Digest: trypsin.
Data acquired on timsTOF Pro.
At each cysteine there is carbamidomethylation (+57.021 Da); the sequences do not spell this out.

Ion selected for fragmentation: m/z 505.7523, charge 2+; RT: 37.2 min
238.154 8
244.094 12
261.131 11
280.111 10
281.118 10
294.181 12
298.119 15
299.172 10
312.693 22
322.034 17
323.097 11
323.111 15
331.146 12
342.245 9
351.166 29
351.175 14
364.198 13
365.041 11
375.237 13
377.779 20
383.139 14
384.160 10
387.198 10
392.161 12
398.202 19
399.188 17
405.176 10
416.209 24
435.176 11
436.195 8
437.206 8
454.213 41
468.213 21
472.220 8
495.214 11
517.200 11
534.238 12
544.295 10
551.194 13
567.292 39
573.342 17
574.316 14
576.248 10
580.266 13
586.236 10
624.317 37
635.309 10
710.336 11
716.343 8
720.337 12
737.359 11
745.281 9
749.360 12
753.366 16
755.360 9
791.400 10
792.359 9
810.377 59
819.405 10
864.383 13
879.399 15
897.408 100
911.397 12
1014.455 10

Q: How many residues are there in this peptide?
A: 9 residues.

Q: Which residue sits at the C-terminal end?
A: Residue: lysine (K).

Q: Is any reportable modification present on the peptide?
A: No modifications to list.

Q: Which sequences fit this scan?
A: LSGEGLCFK, almost certain

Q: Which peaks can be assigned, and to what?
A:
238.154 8 ?
244.094 12 internal GEG
261.131 11 ?
280.111 10 ?
281.118 10 ?
294.181 12 y2
298.119 15 ?
299.172 10 ?
312.693 22 ?
322.034 17 ?
323.097 11 ?
323.111 15 ?
331.146 12 ?
342.245 9 ?
351.166 29 ?
351.175 14 ?
364.198 13 ?
365.041 11 ?
375.237 13 ?
377.779 20 ?
383.139 14 ?
384.160 10 ?
387.198 10 ?
392.161 12 ?
398.202 19 ?
399.188 17 ?
405.176 10 ?
416.209 24 ?
435.176 11 ?
436.195 8 ?
437.206 8 ?
454.213 41 y3
468.213 21 ?
472.220 8 ?
495.214 11 ?
517.200 11 ?
534.238 12 ?
544.295 10 ?
551.194 13 ?
567.292 39 y4
573.342 17 ?
574.316 14 ?
576.248 10 ?
580.266 13 ?
586.236 10 ?
624.317 37 y5
635.309 10 ?
710.336 11 ?
716.343 8 ?
720.337 12 ?
737.359 11 ?
745.281 9 ?
749.360 12 ?
753.366 16 y6
755.360 9 ?
791.400 10 ?
792.359 9 y7-18
810.377 59 y7
819.405 10 ?
864.383 13 b8
879.399 15 y8-18
897.408 100 y8
911.397 12 ?
1014.455 10 ?

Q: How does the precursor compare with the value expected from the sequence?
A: m/z calculated: 505.7524. Resulting error: -0.2 ppm.

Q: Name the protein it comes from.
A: Leukocyte cell-derived chemotaxin-2-like (LOC113113990, A0A6P6QSP9, Carassius auratus), residues 102 to 110; it is shared, with other genes numbering 15.

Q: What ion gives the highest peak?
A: The peak at m/z 897.408 is y8: the last 8 residues (SGEGLCFK), charge 1+.

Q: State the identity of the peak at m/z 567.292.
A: The signal at m/z 567.292 is annotated y4: the last 4 residues (LCFK), charge 1+.